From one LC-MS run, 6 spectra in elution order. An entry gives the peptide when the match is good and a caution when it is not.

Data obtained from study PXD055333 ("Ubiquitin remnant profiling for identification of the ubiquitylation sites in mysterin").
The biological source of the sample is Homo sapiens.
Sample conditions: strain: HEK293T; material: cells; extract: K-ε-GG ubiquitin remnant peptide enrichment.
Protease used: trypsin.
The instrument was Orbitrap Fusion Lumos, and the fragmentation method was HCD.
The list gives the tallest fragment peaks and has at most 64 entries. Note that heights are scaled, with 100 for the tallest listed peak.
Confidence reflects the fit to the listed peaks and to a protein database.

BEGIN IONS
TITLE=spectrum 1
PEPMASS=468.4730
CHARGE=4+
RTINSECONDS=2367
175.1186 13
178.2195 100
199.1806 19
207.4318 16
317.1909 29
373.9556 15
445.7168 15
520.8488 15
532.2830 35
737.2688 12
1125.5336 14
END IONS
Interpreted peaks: 175.1186: y1 +R, 317.1909: y3 +AA, 532.2830: y5 +SQ, 445.7168: y8 2+ +DDK
Possible sequences:
1. K(gg)QYDQFGDDKSQAAR 0.50
2. KQYDQFGDDK(gg)SQAAR 0.40

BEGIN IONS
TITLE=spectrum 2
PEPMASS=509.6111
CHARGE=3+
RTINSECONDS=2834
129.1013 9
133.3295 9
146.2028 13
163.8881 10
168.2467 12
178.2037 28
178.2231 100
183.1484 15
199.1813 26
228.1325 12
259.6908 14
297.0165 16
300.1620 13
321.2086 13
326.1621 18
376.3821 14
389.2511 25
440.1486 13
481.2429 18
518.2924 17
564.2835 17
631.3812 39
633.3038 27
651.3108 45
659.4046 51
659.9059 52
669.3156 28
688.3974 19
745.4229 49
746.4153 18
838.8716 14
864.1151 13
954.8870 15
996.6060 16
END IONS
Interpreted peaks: 389.2511: y2 +K(gg)K, 518.2924: y3 +E, 631.3812: y4 +L, 745.4229: y5 +N, 481.2429: b4, 669.3156: b6 +TS, 129.1013: y1-H2O, 564.2835: b5-H2O, 651.3108: b6-H2O, 326.1621: b6-H2O 2+
Possible sequences:
1. HETLTSLNLEK(gg)K 0.80
2. HETLTSLNLEKK(gg) 0.20

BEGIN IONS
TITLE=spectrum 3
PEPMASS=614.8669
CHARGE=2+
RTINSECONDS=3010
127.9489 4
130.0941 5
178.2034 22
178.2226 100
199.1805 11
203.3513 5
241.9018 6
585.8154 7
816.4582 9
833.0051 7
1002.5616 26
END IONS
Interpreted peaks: 816.4582: y6, 1002.5616: y8 +SV, 199.1805: a2
Possible sequences:
1. ILSVELGK(gg)QK 0.55
2. ILSVELGKQK(gg) 0.05

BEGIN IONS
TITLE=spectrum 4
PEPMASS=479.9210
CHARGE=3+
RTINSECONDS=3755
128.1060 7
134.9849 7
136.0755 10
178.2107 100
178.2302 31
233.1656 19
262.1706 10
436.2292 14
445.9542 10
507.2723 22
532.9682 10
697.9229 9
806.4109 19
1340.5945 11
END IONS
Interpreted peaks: 436.2292: y3 +NFR, 507.2723: y4 +A, 806.4109: y7 +GEL, 233.1656: a2
Possible sequences:
1. FLEK(gg)GELANFR 0.90

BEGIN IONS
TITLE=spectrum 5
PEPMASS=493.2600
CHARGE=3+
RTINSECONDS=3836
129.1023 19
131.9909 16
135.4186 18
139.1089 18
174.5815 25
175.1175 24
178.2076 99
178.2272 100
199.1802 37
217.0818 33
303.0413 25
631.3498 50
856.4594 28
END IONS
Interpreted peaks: 175.1175: y1 +R, 631.3498: y4 +DVK(gg), 217.0818: b2 +TD
Possible sequences:
1. TDEFLQLDVK(gg)R 0.90

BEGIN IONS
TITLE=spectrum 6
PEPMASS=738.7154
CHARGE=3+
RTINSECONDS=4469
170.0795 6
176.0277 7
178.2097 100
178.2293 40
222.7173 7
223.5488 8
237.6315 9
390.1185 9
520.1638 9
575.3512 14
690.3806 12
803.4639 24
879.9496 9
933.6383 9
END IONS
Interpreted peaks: 575.3512: y4, 690.3806: y5 +D, 803.4639: y6 +L
Possible sequences:
1. QYLQEVGYTDTILDVK(gg)SK 0.55